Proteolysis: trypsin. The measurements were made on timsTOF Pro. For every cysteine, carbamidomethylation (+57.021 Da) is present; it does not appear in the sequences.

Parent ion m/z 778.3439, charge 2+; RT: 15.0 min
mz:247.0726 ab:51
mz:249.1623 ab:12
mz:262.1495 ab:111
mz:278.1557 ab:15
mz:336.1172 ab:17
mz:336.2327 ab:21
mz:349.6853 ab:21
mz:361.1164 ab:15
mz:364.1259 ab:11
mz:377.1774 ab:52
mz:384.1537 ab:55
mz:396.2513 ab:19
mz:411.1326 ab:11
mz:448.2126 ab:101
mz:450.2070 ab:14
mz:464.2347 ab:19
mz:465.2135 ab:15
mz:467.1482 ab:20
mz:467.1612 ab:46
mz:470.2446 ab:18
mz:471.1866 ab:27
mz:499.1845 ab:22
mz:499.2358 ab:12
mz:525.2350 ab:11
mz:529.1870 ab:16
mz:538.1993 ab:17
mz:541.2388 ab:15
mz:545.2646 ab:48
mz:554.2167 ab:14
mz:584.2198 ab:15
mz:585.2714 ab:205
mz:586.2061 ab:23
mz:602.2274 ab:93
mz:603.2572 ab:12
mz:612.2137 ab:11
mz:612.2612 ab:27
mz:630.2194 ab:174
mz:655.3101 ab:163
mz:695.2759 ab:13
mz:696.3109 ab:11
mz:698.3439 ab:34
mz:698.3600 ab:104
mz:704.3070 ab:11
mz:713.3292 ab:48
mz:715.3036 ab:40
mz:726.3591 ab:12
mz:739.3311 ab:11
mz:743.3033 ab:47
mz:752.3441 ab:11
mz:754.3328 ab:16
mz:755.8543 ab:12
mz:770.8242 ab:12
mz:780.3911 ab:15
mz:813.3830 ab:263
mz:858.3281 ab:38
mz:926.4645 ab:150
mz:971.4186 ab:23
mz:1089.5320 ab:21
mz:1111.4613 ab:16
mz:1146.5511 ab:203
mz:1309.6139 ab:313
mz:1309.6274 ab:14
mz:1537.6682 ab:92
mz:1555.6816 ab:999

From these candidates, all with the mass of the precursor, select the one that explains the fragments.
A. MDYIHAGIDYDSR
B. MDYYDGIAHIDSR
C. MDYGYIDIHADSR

C, that is, MDYGYIDIHADSR. Matching b and y ions: 6 for A, 9 for B and 19 for C.

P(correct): 99%
Identified fragments: y2 = 262.1495, y3 = 377.1774, y4 = 448.2126, y5 = 585.2714, y6 = 698.3600, y6^2+ = 349.6853, y7 = 813.3830, y8 = 926.4645, y9 = 1089.5320, y9^2+ = 545.2646, y10 = 1146.5511, y11 = 1309.6139, y11^2+ = 655.3101, b2 = 247.0726, b4 = 467.1612, b5 = 630.2194, b6 = 743.3033, b7 = 858.3281, b8 = 971.4186, y12-NH3^2+ = 704.3070, b5-H2O = 612.2137, a5 = 602.2274, p = 1555.6816, int DYG = 336.1172, int YGY = 384.1537, int DYGY = 499.1845